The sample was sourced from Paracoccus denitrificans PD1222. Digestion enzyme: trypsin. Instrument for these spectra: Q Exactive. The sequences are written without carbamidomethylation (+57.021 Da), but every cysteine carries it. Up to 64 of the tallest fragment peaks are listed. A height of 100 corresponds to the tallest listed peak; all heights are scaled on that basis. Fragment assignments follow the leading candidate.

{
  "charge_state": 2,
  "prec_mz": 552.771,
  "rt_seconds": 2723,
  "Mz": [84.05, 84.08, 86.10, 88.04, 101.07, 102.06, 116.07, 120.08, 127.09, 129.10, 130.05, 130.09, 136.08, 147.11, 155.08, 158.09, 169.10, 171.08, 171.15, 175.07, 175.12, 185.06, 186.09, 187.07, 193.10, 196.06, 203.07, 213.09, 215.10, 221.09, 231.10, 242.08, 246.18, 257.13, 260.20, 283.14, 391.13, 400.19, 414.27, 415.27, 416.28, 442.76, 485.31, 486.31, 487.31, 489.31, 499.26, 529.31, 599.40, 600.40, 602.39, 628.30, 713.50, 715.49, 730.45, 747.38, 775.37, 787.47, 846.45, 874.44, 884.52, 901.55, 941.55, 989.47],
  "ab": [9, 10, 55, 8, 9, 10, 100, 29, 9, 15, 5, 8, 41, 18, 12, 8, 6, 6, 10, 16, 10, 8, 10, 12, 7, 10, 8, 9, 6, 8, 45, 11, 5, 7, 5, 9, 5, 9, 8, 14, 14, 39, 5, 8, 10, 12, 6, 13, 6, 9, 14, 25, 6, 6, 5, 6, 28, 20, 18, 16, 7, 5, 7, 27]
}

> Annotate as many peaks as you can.
y1 116.07
y2 231.10
b3 400.19
b4 499.26
b5 628.30
b6 775.37
b7 874.44
b8 989.47
y2-H2O 213.09
a6 747.38
a7 846.45
immonium E-H2O 84.05
immonium D 88.04
immonium Q 101.07
immonium E 102.06
immonium F 120.08

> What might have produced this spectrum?
  RQDVEFVDP | 99%